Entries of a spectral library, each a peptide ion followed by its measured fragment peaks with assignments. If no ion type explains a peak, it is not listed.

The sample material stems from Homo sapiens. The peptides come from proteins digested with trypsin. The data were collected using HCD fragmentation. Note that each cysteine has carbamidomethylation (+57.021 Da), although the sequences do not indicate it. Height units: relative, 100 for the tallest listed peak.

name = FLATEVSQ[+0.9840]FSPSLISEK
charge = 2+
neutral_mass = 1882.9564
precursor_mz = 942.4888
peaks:
120.081 = 38 F immonium
129.103 = 25 y1-H2O
130.086 = 12 y1-NH3
147.113 = 16 y1
233.165 = 29 a2
261.160 = 50 b2
332.198 = 12 b3
363.190 = 84 y3
401.202 = 6 int ATEV
415.235 = 9 b4-H2O
476.272 = 27 y4
544.282 = 29 b5-H2O
643.350 = 33 b6-H2O
773.443 = 100 y7
859.430 = 12 b8-H2O
860.471 = 89 y8
877.433 = 8 b8
1007.547 = 69 y9
1136.600 = 13 y10
1223.614 = 97 y11
1322.688 = 31 y12
$$$$
How sure: 0.99

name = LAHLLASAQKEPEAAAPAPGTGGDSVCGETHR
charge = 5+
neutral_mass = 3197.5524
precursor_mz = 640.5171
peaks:
110.071 = 8 H immonium
141.102 = 15 int AP-CO
155.081 = 6 int PG
169.097 = 16 int AP
175.118 = 7 y1
227.102 = 6 int EP
298.138 = 9 int PEA
322.186 = 14 b3
369.174 = 6 int PEAA
380.162 = 6 y6++
413.223 = 6 y3
435.270 = 12 b4
477.207 = 32 y14+++
485.196 = 8 int PGTGGD
533.237 = 6 y16+++
548.354 = 12 b5
587.744 = 5 y11++
599.287 = 12 y5
619.390 = 11 b6
666.781 = 9 y13++
694.880 = 8 b13++
706.301 = 10 y14-H2O++
715.307 = 100 y14++
730.396 = 16 b14++
730.897 = 17 b14++ isotope
750.827 = 9 y15++
759.318 = 21 y6
765.915 = 27 b15++
799.350 = 17 y16++
801.440 = 19 b16++
905.517 = 7 b9
945.420 = 9 y8
1174.488 = 6 y11
$$$$
How sure: 0.99

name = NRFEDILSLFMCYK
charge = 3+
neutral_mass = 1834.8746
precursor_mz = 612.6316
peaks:
136.076 = 6 Y immonium
173.128 = 7 int LS-CO
201.124 = 8 int LS
254.125 = 3 b2-NH3
279.115 = 3 int FM
310.177 = 6 y2
348.193 = 5 int SLF
470.206 = 16 y3
601.249 = 27 y4
662.290 = 100 b5
748.318 = 30 y5
775.371 = 61 b6
861.398 = 6 y6
888.461 = 6 b7
948.428 = 22 y7
957.477 = 20 b8-H2O
$$$$
How sure: 0.99

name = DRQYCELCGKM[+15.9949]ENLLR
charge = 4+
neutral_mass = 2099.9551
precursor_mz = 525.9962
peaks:
102.055 = 23 E immonium
133.043 = 60 C(cam) immonium
136.076 = 62 Y immonium
175.119 = 30 y1
186.124 = 15 int GK
272.135 = 13 b2
288.203 = 19 y2
290.081 = 14 int CE
400.194 = 39 b3
401.287 = 13 y3
456.767 = 10 y8-CH4SO++
488.766 = 35 y8++
515.331 = 15 y4
535.262 = 17 a4
536.782 = 58 y9-CH4SO++
559.776 = 10 y9-H2O++
560.273 = 17 y9-NH3++
563.258 = 61 b4
568.781 = 100 y9++
593.324 = 12 y10-CH4SO++
625.323 = 29 y10++
644.373 = 16 y5
680.839 = 15 y11-H2O++
689.844 = 14 y11++
723.288 = 20 b5
727.410 = 23 y6-CH4SO
791.409 = 18 y6
824.336 = 14 a6
852.331 = 61 b6
$$$$
How sure: 0.99

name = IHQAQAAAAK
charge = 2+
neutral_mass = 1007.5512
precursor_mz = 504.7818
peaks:
110.071 = 54 H immonium
129.102 = 24 y1-H2O
130.086 = 12 y1-NH3
147.112 = 25 y1
218.150 = 18 y2
223.155 = 24 a2
251.149 = 94 b2
266.124 = 12 int HQ
289.187 = 11 y3
360.222 = 8 y4
379.208 = 19 b3
431.260 = 6 y5
448.239 = 100 y9++
496.266 = 7 p-NH3++
559.319 = 8 y6
630.355 = 31 y7
649.339 = 7 b6
720.376 = 10 b7
741.390 = 24 y8-NH3
758.413 = 73 y8
$$$$
How sure: 0.99